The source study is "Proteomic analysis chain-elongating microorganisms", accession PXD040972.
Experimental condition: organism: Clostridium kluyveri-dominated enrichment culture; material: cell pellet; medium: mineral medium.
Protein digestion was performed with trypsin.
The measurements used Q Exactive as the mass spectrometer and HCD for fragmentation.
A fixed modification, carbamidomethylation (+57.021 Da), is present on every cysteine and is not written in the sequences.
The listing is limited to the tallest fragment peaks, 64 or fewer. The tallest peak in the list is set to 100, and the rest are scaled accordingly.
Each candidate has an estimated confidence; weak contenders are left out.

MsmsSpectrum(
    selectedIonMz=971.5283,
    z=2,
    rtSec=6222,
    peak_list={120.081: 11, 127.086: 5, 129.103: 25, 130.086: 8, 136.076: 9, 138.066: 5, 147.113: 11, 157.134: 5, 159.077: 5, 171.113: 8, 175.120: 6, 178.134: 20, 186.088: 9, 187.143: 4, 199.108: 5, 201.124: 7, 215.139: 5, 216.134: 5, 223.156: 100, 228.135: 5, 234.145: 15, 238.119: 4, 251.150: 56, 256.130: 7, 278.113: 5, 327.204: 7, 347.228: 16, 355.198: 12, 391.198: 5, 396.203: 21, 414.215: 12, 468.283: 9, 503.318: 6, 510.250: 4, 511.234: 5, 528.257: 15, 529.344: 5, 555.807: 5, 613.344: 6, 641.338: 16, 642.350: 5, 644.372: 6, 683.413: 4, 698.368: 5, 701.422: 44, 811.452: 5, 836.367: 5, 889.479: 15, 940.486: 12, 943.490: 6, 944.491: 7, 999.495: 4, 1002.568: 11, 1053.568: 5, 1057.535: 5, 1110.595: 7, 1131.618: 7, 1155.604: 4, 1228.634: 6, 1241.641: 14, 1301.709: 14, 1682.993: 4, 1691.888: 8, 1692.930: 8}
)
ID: HIYNIGLELGMPTGVLSK
How sure: secure, 99%
Chemical formula: C88H144N22O25S; Calculated monoisotopic mass: 1941.0394 Da; Precursor mass error: +1.4 ppm; Intensity explained: 80%; Bonds covered: 14 of 17; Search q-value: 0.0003; Precursor neutral mass: 1941.042 Da
Peak identities: [(129.103, "y1-H2O"), (130.086, "y1-NH3"), (136.076, "immonium Y"), (147.113, "y1"), (159.077, "int(TG)"), (171.113, "int(IG)"), (199.108, "int(PT)"), (201.124, "int(LS)"), (216.134, "y2-H2O"), (223.156, "a2"), (228.135, "int(NI)"), (234.145, "y2"), (238.119, "int(PTG-H2O)"), (251.150, "b2"), (256.130, "int(PTG)"), (278.113, "int(YN)"), (347.228, "y3"), (355.198, "int(PTGV)"), (391.198, "int(IYN)"), (396.203, "b3-H2O"), (414.215, "b3"), (468.283, "int(PTGVL)"), (503.318, "y5"), (510.250, "b4-H2O"), (511.234, "b4-NH3"), (528.257, "b4"), (555.807, "b10++"), (613.344, "a5"), (641.338, "b5"), (642.350, "y13-H2O++"), (683.413, "y7-H2O"), (698.368, "b6"), (701.422, "y7"), (811.452, "b7"), (889.479, "y9"), (940.486, "b8"), (1002.568, "y10"), (1053.568, "b9"), (1110.595, "b10"), (1131.618, "y11"), (1241.641, "b11"), (1301.709, "y13"), (1691.888, "y16")]